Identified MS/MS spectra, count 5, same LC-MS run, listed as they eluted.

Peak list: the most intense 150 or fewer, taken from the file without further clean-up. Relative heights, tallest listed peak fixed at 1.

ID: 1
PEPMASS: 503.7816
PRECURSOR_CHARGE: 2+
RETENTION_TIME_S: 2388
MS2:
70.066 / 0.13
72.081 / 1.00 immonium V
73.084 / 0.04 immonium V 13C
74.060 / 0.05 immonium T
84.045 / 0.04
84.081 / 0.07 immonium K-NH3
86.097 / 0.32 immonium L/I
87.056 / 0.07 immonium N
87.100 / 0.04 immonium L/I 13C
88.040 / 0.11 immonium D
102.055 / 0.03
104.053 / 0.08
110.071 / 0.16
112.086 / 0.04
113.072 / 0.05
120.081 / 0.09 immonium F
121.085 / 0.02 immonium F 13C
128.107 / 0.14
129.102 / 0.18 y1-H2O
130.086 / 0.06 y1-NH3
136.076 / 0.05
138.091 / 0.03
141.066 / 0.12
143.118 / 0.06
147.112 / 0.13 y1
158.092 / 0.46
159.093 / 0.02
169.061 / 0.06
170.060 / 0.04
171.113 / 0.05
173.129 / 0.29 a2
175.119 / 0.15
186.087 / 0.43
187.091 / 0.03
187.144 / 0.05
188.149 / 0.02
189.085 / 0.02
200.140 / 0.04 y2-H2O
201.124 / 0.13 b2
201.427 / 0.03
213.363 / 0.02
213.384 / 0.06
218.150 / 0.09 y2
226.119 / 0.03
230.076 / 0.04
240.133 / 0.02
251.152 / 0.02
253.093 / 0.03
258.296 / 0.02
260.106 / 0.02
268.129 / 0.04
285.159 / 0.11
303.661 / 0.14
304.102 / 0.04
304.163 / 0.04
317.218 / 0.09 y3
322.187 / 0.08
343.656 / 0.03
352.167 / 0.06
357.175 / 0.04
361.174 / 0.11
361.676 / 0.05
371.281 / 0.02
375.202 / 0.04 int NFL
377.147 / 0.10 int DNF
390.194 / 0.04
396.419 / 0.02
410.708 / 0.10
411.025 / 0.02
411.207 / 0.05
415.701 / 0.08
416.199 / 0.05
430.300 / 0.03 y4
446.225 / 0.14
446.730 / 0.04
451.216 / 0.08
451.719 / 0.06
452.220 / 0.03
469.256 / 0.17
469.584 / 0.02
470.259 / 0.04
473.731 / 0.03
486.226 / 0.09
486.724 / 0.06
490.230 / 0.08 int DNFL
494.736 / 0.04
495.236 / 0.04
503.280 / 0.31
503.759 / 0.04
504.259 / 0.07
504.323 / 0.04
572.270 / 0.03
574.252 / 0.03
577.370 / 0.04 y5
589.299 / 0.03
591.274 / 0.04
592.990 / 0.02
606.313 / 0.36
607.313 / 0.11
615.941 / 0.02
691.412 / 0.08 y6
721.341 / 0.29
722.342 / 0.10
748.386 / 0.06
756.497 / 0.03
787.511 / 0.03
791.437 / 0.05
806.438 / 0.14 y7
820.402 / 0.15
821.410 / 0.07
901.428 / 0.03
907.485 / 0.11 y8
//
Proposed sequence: VTDNFLVAK [secure]
Calculated mass: 1005.5495 Da | Error: -0.8 ppm | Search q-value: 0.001

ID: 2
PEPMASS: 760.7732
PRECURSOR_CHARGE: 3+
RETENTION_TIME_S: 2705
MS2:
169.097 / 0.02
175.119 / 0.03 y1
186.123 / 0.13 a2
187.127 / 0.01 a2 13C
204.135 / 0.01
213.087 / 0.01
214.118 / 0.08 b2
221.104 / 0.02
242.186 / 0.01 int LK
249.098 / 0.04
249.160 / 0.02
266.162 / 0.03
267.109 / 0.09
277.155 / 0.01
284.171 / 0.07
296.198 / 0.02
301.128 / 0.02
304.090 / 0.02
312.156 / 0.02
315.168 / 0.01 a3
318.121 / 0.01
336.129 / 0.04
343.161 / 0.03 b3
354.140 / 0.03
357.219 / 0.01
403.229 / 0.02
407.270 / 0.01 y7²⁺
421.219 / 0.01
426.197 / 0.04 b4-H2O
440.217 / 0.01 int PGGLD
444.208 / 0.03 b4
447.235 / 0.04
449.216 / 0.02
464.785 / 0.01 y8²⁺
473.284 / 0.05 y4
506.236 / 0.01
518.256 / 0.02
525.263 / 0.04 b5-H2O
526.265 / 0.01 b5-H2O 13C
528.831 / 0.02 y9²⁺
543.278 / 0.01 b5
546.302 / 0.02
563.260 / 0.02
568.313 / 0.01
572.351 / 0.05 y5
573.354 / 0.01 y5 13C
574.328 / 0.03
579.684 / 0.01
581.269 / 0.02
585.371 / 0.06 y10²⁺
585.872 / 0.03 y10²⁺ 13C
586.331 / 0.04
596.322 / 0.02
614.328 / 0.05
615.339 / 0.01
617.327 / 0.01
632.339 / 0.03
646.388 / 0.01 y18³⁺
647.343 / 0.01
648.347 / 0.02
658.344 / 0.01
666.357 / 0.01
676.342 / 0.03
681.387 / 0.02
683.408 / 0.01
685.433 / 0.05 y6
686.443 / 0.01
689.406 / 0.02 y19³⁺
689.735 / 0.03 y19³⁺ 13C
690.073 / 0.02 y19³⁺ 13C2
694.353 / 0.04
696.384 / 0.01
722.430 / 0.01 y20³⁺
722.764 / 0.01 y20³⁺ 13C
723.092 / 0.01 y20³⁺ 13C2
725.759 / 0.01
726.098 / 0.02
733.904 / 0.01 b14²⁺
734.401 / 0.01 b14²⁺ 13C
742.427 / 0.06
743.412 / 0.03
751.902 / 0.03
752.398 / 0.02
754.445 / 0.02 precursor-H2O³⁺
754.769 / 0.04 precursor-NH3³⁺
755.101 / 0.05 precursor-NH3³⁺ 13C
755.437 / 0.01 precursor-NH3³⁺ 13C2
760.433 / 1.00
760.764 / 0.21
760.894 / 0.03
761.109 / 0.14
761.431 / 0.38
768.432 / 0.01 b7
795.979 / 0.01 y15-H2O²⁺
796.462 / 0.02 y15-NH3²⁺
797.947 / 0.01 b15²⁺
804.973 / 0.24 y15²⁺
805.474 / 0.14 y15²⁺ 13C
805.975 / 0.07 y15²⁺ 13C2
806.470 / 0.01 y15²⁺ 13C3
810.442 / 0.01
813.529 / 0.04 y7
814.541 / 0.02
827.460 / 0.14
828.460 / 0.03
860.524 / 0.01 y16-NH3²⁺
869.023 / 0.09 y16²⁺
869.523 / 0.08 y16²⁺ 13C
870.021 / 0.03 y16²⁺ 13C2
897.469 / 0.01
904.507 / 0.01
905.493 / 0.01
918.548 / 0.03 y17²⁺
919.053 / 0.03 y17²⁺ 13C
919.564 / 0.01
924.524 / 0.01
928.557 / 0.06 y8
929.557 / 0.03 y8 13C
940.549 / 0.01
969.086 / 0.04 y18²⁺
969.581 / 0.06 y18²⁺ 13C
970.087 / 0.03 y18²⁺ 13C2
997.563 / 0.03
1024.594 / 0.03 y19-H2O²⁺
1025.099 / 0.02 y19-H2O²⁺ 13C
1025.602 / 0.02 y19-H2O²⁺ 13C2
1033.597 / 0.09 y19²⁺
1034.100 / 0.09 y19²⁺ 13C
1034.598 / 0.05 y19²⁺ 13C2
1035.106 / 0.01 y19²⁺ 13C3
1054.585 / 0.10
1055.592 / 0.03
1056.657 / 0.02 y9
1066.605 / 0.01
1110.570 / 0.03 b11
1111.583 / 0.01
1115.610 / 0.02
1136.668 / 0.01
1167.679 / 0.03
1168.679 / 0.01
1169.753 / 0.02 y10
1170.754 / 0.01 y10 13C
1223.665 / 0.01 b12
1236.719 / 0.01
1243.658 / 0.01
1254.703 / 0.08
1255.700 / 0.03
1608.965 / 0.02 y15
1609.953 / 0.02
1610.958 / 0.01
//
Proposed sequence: NVETVKPGGLDLKDKLVGIQR via the M+1 peak [secure]
Calculated mass: 2278.3009 Da | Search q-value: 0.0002

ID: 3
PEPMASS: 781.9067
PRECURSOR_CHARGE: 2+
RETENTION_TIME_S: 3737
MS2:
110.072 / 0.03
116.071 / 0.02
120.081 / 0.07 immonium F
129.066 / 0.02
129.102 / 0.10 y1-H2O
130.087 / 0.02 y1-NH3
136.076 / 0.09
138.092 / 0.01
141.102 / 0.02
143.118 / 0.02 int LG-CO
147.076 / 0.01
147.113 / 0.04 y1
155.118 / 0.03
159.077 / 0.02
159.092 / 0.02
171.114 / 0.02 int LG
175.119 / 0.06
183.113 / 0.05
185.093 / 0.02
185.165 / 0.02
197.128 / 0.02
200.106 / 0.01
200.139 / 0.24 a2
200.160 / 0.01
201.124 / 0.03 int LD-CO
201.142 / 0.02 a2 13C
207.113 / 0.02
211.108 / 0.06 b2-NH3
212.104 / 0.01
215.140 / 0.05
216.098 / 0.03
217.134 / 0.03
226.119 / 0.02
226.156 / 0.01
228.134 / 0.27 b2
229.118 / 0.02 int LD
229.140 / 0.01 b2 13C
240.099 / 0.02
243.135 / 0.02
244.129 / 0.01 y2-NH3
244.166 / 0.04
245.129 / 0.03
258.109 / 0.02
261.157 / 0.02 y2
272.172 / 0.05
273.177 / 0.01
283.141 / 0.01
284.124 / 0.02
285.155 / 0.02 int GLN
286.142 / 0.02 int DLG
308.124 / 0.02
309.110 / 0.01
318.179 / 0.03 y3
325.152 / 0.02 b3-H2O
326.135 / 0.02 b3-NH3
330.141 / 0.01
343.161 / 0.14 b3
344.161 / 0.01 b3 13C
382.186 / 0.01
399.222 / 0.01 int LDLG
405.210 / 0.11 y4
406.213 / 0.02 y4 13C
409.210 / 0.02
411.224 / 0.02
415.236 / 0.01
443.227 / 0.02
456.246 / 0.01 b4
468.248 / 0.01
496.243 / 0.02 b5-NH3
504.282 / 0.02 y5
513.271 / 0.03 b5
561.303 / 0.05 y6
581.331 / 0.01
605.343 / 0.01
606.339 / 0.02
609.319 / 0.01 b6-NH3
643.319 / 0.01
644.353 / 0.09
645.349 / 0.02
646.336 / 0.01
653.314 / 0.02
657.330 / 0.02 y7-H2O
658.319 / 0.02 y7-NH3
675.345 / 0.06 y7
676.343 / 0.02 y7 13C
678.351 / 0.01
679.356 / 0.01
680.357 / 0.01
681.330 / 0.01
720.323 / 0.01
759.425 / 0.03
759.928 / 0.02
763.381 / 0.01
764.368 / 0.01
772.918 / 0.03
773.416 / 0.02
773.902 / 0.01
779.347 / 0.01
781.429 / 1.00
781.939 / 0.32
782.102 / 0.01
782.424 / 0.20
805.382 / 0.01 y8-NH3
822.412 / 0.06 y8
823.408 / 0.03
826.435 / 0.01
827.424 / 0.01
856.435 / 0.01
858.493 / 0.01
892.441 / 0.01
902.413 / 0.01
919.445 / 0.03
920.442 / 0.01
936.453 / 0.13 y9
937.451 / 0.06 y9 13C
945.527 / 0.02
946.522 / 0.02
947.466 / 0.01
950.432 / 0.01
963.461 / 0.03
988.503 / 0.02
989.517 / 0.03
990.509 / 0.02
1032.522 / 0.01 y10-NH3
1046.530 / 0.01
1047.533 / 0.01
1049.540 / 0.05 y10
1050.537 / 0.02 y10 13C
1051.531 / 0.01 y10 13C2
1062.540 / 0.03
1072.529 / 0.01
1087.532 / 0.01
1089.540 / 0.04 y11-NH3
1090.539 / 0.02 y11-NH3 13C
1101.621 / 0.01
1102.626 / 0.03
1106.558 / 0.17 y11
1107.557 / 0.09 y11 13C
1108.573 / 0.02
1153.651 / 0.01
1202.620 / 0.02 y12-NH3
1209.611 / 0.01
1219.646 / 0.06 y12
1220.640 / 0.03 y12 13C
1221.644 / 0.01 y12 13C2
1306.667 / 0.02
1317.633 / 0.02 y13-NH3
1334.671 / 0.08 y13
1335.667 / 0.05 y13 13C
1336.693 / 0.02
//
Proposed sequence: NLDLGLNFNGVSGNK via the M+1 peak [secure]
Calculated mass: 1560.7896 Da | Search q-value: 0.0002

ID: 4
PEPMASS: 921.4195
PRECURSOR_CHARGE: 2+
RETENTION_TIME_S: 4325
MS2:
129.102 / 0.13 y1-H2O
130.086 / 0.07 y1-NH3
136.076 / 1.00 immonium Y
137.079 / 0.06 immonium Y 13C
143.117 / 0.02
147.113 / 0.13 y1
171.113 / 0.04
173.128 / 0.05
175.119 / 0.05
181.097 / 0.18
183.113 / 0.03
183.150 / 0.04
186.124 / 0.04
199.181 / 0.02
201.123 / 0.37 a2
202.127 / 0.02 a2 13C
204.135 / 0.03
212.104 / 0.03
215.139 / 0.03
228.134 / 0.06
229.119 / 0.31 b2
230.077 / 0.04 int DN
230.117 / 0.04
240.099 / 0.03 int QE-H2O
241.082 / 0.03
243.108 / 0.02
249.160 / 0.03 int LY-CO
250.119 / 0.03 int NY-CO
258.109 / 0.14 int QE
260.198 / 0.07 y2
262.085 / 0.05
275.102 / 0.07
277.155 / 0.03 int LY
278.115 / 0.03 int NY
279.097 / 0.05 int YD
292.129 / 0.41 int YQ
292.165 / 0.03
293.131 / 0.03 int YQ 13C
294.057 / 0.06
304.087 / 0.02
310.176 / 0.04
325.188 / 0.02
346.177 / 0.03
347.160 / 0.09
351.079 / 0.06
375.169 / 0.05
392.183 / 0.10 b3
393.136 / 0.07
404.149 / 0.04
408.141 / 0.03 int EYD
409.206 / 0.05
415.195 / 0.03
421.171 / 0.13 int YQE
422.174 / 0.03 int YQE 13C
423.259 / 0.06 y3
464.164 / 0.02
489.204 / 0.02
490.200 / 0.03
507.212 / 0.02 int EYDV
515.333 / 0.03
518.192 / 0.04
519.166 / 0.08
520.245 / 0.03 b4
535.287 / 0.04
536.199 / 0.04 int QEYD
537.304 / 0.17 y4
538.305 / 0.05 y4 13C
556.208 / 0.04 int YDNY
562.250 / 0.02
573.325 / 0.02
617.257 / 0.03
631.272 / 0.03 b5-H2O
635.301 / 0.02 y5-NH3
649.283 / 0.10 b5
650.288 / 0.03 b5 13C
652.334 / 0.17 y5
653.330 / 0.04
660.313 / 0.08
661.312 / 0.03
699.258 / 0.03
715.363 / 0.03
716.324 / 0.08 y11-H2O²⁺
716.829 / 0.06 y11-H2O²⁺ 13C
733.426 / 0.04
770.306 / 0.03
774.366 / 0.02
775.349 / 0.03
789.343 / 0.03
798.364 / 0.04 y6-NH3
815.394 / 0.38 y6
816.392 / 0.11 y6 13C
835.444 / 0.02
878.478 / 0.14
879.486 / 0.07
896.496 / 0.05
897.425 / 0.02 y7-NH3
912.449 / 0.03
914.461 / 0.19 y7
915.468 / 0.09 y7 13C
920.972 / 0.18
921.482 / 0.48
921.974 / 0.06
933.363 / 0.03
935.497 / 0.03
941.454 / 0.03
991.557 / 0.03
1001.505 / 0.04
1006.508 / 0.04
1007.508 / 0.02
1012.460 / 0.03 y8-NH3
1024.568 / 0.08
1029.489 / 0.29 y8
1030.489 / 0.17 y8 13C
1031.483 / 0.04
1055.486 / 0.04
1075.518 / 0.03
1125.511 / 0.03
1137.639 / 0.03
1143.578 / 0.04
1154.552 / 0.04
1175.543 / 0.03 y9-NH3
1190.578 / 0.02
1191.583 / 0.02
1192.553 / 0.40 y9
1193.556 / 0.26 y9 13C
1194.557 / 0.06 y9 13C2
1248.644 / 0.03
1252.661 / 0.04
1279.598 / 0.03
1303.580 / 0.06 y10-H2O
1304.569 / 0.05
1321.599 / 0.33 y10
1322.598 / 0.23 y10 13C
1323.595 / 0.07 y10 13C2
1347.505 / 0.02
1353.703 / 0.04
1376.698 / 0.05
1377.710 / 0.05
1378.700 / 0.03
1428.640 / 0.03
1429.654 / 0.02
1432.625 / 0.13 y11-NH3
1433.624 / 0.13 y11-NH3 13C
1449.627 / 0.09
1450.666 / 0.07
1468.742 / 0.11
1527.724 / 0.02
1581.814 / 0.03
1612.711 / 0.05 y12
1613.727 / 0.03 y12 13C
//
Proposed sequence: DLYQEYDVYDNYLK via the M+1 peak [secure]
Calculated mass: 1839.8203 Da | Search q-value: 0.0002

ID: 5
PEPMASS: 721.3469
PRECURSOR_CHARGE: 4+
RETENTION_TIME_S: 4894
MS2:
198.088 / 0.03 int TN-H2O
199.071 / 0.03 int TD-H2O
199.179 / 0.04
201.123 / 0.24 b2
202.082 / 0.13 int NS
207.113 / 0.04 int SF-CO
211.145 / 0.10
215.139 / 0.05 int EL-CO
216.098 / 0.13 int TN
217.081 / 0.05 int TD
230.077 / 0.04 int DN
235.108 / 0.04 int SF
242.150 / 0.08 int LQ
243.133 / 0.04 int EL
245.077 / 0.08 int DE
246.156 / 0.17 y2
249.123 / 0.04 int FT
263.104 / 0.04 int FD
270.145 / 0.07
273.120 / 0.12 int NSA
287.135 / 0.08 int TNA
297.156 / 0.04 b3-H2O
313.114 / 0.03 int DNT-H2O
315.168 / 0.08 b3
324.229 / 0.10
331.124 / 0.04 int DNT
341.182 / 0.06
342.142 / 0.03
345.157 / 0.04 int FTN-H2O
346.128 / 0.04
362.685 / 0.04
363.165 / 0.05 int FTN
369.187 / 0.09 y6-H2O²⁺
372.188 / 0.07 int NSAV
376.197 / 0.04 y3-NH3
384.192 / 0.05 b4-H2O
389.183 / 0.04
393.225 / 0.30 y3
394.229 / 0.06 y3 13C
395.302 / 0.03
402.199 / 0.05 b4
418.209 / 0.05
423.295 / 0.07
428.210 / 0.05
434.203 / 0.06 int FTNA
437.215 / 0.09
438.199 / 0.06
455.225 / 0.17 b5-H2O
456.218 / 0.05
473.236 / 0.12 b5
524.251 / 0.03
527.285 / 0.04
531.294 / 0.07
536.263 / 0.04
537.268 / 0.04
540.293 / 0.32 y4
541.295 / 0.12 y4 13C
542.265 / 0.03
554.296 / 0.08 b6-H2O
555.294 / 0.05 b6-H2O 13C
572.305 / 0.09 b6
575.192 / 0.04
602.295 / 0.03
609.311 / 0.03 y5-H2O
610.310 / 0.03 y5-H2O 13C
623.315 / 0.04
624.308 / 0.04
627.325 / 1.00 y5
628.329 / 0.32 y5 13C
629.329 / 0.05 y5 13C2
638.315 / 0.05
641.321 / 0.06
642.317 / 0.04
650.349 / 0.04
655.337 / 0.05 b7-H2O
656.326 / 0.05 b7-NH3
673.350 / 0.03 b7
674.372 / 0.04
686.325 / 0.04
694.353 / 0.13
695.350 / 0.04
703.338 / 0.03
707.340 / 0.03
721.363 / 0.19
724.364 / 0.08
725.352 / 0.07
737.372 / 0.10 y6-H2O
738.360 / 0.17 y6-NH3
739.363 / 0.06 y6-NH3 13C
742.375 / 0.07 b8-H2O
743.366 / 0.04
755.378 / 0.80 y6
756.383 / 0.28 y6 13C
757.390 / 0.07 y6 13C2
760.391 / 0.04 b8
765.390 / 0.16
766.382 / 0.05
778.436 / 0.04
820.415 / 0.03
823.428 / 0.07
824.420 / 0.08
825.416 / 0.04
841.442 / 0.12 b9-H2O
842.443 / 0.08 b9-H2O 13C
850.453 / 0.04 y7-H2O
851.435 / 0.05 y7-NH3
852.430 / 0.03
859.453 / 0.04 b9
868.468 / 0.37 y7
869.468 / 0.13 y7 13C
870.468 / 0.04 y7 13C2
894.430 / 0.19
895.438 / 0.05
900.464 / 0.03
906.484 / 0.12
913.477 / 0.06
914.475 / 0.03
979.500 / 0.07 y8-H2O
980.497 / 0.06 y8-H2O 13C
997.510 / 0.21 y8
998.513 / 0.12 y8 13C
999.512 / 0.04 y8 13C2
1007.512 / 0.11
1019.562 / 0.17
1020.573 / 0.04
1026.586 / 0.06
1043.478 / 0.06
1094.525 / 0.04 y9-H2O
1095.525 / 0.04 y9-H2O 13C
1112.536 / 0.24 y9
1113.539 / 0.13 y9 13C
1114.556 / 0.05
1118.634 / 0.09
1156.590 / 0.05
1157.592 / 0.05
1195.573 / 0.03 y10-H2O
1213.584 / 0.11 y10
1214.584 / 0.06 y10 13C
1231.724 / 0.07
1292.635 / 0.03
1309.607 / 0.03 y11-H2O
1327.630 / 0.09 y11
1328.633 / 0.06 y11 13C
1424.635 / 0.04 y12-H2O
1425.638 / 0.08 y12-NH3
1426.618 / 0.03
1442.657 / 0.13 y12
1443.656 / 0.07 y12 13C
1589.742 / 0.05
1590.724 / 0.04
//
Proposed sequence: SLNSAVTSVFTNAFDNTDELQSFFAR via the M+1 peak [probable]; or SLNSAVTSVFTN[Deamidated]AFDNTDELQSFFAR [outside chance]
Either deamidation, or the instrument picked a heavier isotope.
Calculated mass: 2880.3566 Da | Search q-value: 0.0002

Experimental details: The sample was sourced from Maribacter sp. MAR_2009_72. Conditions of this sample: strain: MAR_2009_72 (DSM 29384); material: cells; medium: HaHa_100V with 0.3 g/L casamino acids; treatment: galactose; dose: 2 g/L; time: harvest at OD600 0.25. Digest: trypsin. Instrument: Q Exactive HF, HCD.